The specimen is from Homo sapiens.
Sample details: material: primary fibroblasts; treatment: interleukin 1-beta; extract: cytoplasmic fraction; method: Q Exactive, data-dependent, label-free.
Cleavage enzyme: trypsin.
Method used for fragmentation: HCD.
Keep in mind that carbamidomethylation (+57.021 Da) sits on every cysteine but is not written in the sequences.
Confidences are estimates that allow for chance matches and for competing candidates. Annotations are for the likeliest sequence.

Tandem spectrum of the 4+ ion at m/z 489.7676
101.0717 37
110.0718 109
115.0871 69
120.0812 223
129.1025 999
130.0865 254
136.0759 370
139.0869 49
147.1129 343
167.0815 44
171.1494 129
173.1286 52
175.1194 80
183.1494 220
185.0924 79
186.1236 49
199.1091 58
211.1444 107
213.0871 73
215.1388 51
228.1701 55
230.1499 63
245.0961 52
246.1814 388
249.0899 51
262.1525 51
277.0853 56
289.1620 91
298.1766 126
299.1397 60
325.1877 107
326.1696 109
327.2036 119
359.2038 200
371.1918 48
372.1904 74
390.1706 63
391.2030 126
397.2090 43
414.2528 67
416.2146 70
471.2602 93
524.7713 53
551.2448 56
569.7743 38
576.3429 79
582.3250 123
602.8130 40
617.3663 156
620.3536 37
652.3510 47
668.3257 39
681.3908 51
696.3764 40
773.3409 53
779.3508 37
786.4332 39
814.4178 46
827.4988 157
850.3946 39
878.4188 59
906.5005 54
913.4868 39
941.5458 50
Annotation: immonium Q = 101.0717; y1-H2O = 129.1025; y1-NH3 = 130.0865; y1 = 147.1129; b2-CH4SO = 213.0871; y2-H2O = 228.1701; y2 = 246.1814; a2 = 249.0899; b2 = 277.0853; int(PLN) = 325.1877; b3-CH4SO = 326.1696; int(KQD) = 372.1904; b3 = 390.1706; b4-CH4SO = 397.2090; y7++ = 414.2528; int(ATKD) = 416.2146; y4-H2O = 471.2602; y10++ = 576.3429; int(PIKQD) = 582.3250; y5 = 617.3663; int(PIKQDV) = 681.3908; y7 = 827.4988; y8 = 941.5458
Top candidate: M[Oxidation]EIATKDPLNPIKQDVK
Reliability: 0.99
Modified residues: oxidation on M1
Error: +0.8 ppm
Intensity explained: 51%
Bonds covered: 8 of 16
Protein match: Inorganic pyrophosphatase (PPA1, Q15181)
Residues: 58-74